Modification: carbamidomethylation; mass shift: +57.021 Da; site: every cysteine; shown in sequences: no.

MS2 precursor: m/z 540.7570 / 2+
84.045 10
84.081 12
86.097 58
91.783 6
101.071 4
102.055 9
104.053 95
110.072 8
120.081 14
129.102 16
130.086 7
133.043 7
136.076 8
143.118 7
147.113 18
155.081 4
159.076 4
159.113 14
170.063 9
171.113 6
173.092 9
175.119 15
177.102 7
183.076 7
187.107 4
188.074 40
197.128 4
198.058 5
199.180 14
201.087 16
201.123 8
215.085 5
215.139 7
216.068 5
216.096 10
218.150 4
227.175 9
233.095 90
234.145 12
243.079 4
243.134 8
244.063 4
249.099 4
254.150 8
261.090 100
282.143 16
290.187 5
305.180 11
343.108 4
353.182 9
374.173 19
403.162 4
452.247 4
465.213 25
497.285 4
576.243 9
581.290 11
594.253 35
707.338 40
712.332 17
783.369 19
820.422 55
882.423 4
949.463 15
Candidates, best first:
  MELLECASK [0.99]
PTMs: only the fixed ones
Molecular formula: C44H77N11O16S2
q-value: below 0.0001
Protein match: Retinoschisin (Rs1, Q9Z1L4)
Protein positions: 214-222
Organism: Mus musculus
Peak assignments: 147.113 is y1, 234.145 is y2, 305.180 is y3, 465.213 is y4, 594.253 is y5, 707.338 is y6, 820.422 is y7, 949.463 is y8, 261.090 is b2, 374.173 is b3, 129.102 is y1-H2O, 130.086 is y1-NH3, 576.243 is y5-H2O, 243.079 is b2-H2O, 233.095 is a2, 159.076 is int AS, 199.180 is int LL-CO, 215.139 is int EL-CO, 227.175 is int LL, 243.134 is int EL, 403.162 is int LEC, 84.045 is imm. E-H2O, 84.081 is imm. K-NH3, 86.097 is imm. L/I, 102.055 is imm. E, 104.053 is imm. M, 133.043 is imm. C(cam)

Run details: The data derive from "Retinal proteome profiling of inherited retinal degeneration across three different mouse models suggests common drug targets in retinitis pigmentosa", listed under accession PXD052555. Source organism: Mus musculus. Frozen retinas ground in liquid nitrogen, lysed in SDC buffer, reduced with TCEP, alkylated with chloroacetamide, digested with Lys-C and trypsin, desalted on C18; label-free DDA LC-MS/MS on Q Exactive, MaxQuant/MaxLFQ quantification. Sample details: material: retina; genotype: wild type; health: healthy; time: postnatal day 38; setting: dark rearing to postnatal day 28, then cyclic light rearing for 9 days; sex: female. Protease used: trypsin. Data were collected with HCD fragmentation on Q Exactive.